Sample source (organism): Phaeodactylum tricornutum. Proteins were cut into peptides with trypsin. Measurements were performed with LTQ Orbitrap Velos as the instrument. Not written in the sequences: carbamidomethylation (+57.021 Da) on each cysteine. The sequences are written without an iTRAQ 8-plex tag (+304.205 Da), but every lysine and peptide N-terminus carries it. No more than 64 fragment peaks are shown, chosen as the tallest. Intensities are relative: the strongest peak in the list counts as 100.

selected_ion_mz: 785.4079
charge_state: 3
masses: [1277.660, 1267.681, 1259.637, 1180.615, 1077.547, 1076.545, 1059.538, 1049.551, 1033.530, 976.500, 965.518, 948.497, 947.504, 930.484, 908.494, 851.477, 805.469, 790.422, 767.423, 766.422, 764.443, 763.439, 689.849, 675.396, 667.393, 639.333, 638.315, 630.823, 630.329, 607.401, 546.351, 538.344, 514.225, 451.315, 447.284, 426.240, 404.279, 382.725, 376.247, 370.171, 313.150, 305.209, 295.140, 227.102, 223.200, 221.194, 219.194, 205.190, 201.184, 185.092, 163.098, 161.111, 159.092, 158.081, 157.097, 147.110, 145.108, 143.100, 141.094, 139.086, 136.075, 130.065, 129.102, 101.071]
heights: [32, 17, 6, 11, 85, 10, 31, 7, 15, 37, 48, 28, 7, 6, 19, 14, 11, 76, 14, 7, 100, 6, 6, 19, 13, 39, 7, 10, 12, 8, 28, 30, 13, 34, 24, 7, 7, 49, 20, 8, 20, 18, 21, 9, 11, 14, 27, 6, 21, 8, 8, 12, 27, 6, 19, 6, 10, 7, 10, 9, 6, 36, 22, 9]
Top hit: AAVEDWTPSQGGSPESK (confident)
Monoisotopic mass: 2353.2011 Da | Protein match: J domain-containing protein (PTTT1_LOCUS54256, A0A8J9XAK7) | Residues: 195-211 | Organism: Phaeodactylum tricornutum | Measured neutral mass: 2353.202 Da | Order not shown by the fragments: S9-Q10
Explained peaks:
- 101.071: Q immonium
- 157.097: PS-CO internal
- 159.092: W immonium
- 185.092: PS internal
- 227.102: PE internal
- 295.140: PSQ-H2O internal
- 305.209: tag ion
- 313.150: PSQ internal
- 370.171: PSQG internal
- 376.247: b1
- 382.725: y4^2
- 426.240: y5^2
- 447.284: b2
- 451.315: y1
- 514.225: PSQGGS internal
- 538.344: y2
- 546.351: b3
- 630.329: y10-H2O^2
- 630.823: y10-NH3^2
- 639.333: y10^2
- 667.393: y3
- 675.396: b4
- 689.849: y11^2
- 764.443: y4
- 790.422: b5
- 851.477: y5
- 908.494: y6
- 947.504: y7-H2O
- 948.497: y7-NH3
- 965.518: y7
- 976.500: b6
- 1049.551: a7
- 1059.538: b7-H2O
- 1076.545: y8-NH3
- 1077.547: b7
- 1180.615: y9
- 1259.637: y10-H2O
- 1277.660: y10